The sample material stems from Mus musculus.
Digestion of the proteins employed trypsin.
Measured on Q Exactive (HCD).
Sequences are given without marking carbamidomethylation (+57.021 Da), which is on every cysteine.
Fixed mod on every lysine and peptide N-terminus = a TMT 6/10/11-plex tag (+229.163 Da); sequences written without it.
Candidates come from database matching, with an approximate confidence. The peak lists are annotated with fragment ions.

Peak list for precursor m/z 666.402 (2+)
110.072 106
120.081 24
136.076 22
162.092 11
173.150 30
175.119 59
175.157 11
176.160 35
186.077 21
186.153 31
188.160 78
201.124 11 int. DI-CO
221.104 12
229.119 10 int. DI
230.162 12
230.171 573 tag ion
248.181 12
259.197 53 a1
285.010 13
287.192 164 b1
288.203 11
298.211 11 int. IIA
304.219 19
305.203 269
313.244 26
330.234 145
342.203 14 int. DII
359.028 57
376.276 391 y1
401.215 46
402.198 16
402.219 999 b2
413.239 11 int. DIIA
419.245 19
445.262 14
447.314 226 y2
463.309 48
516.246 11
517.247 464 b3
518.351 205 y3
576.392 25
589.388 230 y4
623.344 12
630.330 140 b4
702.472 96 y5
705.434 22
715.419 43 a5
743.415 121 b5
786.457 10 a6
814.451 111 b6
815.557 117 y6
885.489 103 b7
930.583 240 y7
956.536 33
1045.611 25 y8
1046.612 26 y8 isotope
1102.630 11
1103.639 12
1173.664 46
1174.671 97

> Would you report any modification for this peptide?
Reportable modification: yes; deamidation on N2.

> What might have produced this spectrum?
GN[Deamidated]DIIAAAK
Reliability: 99%
Also possible: -

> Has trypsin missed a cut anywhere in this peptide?
None present.

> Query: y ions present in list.
y1, y2, y3, y4, y5, y6, y7 and y8.

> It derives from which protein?
Vinculin (Vcl, Q64727), residues 916 to 924.